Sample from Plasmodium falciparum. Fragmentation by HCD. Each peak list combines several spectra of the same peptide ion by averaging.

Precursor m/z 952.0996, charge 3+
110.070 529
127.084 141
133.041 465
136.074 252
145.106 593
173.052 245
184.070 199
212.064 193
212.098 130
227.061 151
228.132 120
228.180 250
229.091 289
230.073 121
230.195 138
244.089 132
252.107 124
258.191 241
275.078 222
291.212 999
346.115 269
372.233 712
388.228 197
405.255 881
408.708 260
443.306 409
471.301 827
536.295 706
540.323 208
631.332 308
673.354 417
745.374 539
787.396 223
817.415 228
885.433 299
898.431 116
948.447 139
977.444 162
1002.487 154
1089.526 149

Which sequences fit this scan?
[+144.1021]-LNVC[+57.0215]NAC[+57.0215]LFC[+57.0215]NNNNSQNHMNK[+144.1021]
Assignment confidence: confident, 99%
Could also be: n/a

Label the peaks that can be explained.
mz,ion
291.212,y1
405.255,y2
471.301,b3
372.233,b2
536.295,y3
145.106,intact tag
745.374,b5
110.070,Imm-H
133.041,Imm-C(cam)
673.354,y4
443.306,a3
631.332,b4
229.091,int(NN)
346.115,int(C[+57.0215]NA)
258.191,b1
787.396,y5
275.078,int(C[+57.0215]N)
388.228,y2-17
1002.487,y7
1089.526,b8
230.195,a1
252.107,int(NH)
898.431,y6-17

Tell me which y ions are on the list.
y1, y2, y3, y4, y5 and y7.